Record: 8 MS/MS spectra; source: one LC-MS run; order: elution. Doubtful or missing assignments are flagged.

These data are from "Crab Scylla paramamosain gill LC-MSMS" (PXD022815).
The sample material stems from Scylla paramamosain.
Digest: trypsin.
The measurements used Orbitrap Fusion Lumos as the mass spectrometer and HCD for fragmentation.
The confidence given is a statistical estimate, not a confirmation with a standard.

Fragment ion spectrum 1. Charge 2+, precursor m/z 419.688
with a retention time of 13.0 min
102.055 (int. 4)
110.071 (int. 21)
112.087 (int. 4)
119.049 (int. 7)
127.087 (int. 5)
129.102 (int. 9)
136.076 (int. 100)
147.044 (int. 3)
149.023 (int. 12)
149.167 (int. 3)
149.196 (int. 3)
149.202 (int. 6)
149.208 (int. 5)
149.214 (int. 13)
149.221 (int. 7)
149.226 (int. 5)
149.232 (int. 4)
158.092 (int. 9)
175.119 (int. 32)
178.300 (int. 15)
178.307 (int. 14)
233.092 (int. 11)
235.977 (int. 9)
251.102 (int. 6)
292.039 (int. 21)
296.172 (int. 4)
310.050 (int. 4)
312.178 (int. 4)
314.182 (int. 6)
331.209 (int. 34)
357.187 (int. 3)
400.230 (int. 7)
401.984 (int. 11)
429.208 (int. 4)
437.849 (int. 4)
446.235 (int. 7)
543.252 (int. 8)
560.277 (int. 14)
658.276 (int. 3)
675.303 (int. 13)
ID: YDNN(+0.98)GVR
P(correct): 99%
Could also be: none
Modified residues: deamidation on N4
Matched intensity: 53%
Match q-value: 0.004
Observed mass: 837.361 Da
Interpreted peaks:
| m/z | ion |
|---|---|
| 112.09 | immonium R-NH3 |
| 136.08 | immonium Y |
| 158.09 | y1-NH3 |
| 175.12 | y1 |
| 251.10 | a2 |
| 314.18 | y3-NH3 |
| 331.21 | y3 |
| 429.21 | y4-NH3 |
| 446.24 | y4 |
| 543.25 | y5-NH3 |
| 560.28 | y5 |
| 658.28 | y6-NH3 |
| 675.30 | y6 |

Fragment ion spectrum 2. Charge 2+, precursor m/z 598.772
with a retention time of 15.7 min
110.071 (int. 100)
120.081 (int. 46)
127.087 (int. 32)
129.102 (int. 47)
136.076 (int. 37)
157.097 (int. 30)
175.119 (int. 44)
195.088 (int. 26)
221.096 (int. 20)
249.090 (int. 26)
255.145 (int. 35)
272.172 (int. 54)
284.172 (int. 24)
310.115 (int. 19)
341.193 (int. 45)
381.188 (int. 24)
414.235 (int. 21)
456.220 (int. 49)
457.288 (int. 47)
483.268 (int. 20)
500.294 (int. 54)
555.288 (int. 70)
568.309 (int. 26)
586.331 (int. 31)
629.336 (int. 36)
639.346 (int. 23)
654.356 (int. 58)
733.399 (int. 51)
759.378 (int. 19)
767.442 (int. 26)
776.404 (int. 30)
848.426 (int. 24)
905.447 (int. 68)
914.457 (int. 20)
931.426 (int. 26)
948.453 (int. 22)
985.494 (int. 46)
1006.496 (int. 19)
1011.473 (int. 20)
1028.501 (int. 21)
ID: M(+15.99)TGDFEGK(+43.01)PR
P(correct): 55%
Could also be: (+43.01)-M(+15.99)TGDFEGKPR, probability 30%
Observed mass: 1195.529 Da
Interpreted peaks (best match):
| m/z | ion |
|---|---|
| 120.08 | immonium F |
| 175.12 | y1 |
| 221.10 | a2 |
| 249.09 | b2 |
| 255.15 | y2-NH3 |
| 272.17 | y2 |
| 483.27 | y4-NH3 |
| 500.29 | y4 |
| 629.34 | y5 |
| 759.38 | y6-NH3 |
| 776.40 | y6 |
| 931.43 | y8-NH3 |
| 948.45 | y8 |

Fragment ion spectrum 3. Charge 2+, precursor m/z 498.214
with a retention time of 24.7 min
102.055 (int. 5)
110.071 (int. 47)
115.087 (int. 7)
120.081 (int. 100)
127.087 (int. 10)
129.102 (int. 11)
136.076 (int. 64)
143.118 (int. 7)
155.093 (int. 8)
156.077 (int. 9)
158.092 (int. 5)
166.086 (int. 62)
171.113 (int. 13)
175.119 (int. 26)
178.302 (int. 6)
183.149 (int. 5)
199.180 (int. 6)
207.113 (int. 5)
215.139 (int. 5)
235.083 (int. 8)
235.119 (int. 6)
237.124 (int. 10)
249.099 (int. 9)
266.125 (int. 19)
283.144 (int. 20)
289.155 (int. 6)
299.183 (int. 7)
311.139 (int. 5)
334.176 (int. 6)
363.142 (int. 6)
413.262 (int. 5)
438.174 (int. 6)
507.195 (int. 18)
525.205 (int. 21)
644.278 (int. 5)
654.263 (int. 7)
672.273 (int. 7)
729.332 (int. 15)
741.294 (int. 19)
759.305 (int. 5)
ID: HQDGSFSAF
P(correct): 99%
Could also be: none
Modified residues: none
Matched intensity: 56%
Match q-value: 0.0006
Observed mass: 994.413 Da
Interpreted peaks:
| m/z | ion |
|---|---|
| 110.07 | immonium H |
| 120.08 | immonium F |
| 166.09 | y1 |
| 237.12 | y2 |
| 249.10 | b2-NH3 |
| 266.13 | b2 |
| 363.14 | b3-H2O |
| 438.17 | b4 |
| 507.20 | b5-H2O |
| 525.21 | b5 |
| 644.28 | a6 |
| 654.26 | b6-H2O |
| 672.27 | b6 |
| 741.29 | b7-H2O |
| 759.31 | b7 |

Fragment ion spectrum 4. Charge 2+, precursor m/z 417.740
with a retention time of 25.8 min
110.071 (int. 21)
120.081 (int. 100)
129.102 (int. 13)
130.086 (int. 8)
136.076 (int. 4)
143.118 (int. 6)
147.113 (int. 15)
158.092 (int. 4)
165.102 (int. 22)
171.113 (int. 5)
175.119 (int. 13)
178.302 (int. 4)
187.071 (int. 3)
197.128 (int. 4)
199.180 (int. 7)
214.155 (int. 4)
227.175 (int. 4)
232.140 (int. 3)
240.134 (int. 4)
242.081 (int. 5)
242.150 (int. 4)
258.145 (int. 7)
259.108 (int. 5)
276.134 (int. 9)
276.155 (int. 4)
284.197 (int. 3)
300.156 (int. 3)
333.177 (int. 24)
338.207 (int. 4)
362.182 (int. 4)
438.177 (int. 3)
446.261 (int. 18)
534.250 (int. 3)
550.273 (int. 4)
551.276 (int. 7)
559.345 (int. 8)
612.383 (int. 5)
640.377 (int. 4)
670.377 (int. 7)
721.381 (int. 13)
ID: FQILGEK
P(correct): 99%
Could also be: none
Modified residues: none
Matched intensity: 66%
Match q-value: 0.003
Observed mass: 833.465 Da
Interpreted peaks:
| m/z | ion |
|---|---|
| 120.08 | immonium F |
| 129.10 | y1-H2O |
| 130.09 | y1-NH3 |
| 143.12 | internal LG-CO |
| 147.11 | y1 |
| 171.11 | internal LG |
| 187.07 | internal GE |
| 199.18 | internal IL-CO |
| 214.16 | internal QI-CO |
| 227.18 | internal IL |
| 242.15 | internal QI |
| 258.15 | y2-H2O |
| 259.11 | b2-NH3 |
| 276.13 | b2 |
| 276.16 | y2 |
| 284.20 | internal ILG |
| 300.16 | internal LGE |
| 333.18 | y3 |
| 446.26 | y4 |
| 559.35 | y5 |
| 670.38 | y6-NH3 |

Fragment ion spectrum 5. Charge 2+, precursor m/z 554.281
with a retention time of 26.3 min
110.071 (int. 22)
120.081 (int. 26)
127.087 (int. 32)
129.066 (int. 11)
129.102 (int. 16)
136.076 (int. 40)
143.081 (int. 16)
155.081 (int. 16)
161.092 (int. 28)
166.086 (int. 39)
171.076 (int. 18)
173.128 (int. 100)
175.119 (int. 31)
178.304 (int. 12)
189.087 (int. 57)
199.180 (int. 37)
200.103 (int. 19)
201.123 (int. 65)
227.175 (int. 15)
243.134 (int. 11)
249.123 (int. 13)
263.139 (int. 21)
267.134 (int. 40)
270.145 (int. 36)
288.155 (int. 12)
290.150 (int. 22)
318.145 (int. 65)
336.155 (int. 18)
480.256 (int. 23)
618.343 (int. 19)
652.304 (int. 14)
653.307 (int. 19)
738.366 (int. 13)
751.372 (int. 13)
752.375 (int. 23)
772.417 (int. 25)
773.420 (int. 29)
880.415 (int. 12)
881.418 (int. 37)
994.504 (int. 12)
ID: AGAAVDSFIEK
P(correct): 35%
Could also be: none
Observed mass: 1106.547 Da
Interpreted peaks:
| m/z | ion |
|---|---|
| 120.08 | immonium F |
| 129.07 | b2 |
| 129.10 | y1-H2O |
| 200.10 | b3 |
| 738.37 | y6 |

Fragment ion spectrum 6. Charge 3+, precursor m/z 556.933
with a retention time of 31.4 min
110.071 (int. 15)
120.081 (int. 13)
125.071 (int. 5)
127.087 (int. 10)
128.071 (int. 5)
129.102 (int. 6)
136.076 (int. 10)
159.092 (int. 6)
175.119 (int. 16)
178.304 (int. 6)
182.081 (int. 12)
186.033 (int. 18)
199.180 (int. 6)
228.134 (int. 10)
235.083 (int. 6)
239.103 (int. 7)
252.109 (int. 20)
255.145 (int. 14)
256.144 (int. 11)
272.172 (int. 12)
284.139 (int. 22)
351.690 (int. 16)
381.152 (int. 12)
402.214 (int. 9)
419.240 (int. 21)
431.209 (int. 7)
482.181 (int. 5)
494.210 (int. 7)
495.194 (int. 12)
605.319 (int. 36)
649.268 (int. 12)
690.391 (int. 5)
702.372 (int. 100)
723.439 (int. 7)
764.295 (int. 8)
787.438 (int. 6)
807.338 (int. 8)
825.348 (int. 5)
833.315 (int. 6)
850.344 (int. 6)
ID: NHENK(+43.01)DSVPWFPR
P(correct): 90%
Could also be: none
Modified residues: carbamylation on K5
Matched intensity: 72%
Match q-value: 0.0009
Observed mass: 1667.777 Da
Interpreted peaks:
| m/z | ion |
|---|---|
| 110.07 | immonium H |
| 120.08 | immonium F |
| 159.09 | immonium W |
| 175.12 | y1 |
| 235.08 | b2-NH3 |
| 252.11 | b2 |
| 255.15 | y2-NH3 |
| 256.14 | internal PW-CO |
| 272.17 | y2 |
| 284.14 | internal PW |
| 351.69 | y5++ |
| 381.15 | b3 |
| 402.21 | y3-NH3 |
| 419.24 | y3 |
| 431.21 | internal PWF |
| 495.19 | b4 |
| 605.32 | y4 |
| 649.27 | b5-NH3 |
| 702.37 | y5 |
| 764.30 | b6-NH3 |
| 850.34 | b7-H2O |

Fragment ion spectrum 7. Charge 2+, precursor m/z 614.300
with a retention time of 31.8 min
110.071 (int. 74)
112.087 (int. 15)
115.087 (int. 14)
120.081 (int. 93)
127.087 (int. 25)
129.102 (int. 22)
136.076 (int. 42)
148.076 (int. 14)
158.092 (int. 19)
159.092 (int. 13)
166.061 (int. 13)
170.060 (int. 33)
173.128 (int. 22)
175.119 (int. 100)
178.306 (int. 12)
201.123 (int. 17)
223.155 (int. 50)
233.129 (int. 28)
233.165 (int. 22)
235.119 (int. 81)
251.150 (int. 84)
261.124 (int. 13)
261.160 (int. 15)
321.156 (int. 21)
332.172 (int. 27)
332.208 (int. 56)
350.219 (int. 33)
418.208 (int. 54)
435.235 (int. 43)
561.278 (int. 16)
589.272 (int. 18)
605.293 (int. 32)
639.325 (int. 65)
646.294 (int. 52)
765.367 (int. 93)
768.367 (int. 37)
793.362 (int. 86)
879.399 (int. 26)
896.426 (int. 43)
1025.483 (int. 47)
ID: (+27.99)-FRQEGFPYR
P(correct): 90%
Could also be: none
Modified residues: formylation on the N-terminus
Matched intensity: 60%
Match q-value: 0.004
Observed mass: 1226.585 Da
Interpreted peaks:
| m/z | ion |
|---|---|
| 112.09 | immonium R-NH3 |
| 120.08 | immonium F |
| 136.08 | immonium Y |
| 148.08 | a1 |
| 158.09 | y1-NH3 |
| 175.12 | y1 |
| 233.13 | internal PY-CO |
| 261.12 | internal PY |
| 321.16 | y2-NH3 |
| 332.17 | b2 |
| 418.21 | y3-NH3 |
| 435.24 | y3 |
| 561.28 | a4 |
| 589.27 | b4 |
| 605.29 | parent-H2O++ |
| 639.33 | y5 |
| 646.29 | b5 |
| 765.37 | a6 |
| 768.37 | y6 |
| 793.36 | b6 |
| 879.40 | y7-NH3 |
| 896.43 | y7 |

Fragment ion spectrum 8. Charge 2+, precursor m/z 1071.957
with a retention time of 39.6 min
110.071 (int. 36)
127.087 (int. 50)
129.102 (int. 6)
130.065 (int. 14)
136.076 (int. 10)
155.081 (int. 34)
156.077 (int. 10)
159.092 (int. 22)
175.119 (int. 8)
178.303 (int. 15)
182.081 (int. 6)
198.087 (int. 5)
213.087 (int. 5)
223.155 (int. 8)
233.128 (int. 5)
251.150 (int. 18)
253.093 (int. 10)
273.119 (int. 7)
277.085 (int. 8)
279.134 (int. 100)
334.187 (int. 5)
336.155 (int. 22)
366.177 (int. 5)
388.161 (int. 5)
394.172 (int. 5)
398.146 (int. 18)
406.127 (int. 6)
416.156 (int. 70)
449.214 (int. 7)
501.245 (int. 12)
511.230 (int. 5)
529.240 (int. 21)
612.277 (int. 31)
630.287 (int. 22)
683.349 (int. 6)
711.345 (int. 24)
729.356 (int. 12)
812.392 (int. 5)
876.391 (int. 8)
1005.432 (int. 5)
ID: YDHLTVM(+15.99)EEQSGQSWGPY
P(correct): 99%
Could also be: none
Modified residues: oxidation on M7
Matched intensity: 87%
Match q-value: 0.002
Observed mass: 2141.899 Da
Interpreted peaks:
| m/z | ion |
|---|---|
| 110.07 | immonium H |
| 127.09 | internal GP-CO |
| 136.08 | immonium Y |
| 155.08 | internal GP |
| 159.09 | immonium W |
| 182.08 | y1 |
| 223.16 | internal HL-CO |
| 251.15 | internal HL |
| 253.09 | internal DH |
| 273.12 | internal QSG |
| 277.09 | internal M(+15.99)E |
| 279.13 | y2 |
| 336.16 | y3 |
| 366.18 | internal DHL |
| 388.16 | a3 |
| 398.15 | b3-H2O |
| 406.13 | internal M(+15.99)EE |
| 416.16 | b3 |
| 501.25 | a4 |
| 511.23 | b4-H2O |
| 529.24 | b4 |
| 612.28 | b5-H2O |
| 630.29 | b5 |
| 711.35 | b6-H2O |
| 729.36 | b6 |
| 812.39 | b7-CH4SO |
| 876.39 | b7 |
| 1005.43 | b8 |